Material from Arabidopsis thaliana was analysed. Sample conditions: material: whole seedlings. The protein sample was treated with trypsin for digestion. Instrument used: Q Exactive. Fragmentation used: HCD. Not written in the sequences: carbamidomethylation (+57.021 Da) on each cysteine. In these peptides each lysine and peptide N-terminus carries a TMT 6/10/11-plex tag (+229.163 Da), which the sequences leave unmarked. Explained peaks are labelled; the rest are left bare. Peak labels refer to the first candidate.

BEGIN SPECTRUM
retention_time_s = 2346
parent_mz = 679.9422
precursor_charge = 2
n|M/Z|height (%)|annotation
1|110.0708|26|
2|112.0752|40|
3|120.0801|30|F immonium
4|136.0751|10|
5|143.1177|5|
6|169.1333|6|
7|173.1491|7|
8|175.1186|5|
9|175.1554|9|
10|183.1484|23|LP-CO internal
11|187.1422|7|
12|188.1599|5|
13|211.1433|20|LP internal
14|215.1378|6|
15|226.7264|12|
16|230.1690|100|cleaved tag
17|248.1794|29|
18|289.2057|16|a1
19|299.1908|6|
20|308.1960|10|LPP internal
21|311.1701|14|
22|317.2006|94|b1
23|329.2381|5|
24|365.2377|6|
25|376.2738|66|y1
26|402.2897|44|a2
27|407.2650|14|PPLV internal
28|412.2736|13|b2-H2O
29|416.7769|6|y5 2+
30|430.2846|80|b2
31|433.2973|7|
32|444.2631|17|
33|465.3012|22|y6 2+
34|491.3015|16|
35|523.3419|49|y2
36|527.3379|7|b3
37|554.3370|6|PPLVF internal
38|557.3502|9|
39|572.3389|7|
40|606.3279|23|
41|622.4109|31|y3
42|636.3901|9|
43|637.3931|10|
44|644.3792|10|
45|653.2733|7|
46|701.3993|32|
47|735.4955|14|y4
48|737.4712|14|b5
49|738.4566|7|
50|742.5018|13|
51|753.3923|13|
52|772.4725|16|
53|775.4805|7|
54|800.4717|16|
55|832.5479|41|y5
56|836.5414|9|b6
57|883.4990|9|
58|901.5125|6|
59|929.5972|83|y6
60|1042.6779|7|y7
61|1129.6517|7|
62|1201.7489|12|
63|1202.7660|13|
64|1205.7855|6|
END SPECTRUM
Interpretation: SLPPLVFK (99%)
Elemental formula: C61[13C]8H113N11[15N]2O14; Theoretical neutral mass: 1357.8739 Da; Mass error: -3.0 ppm; Matched intensity: 63%; Bonds covered: 7 of 7; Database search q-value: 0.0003; Protein: Protein RETICULATA-RELATED 2, chloroplastic (RER2, Q9C9Z3); Measured neutral mass: 1357.870 Da; Order not shown by the fragments: none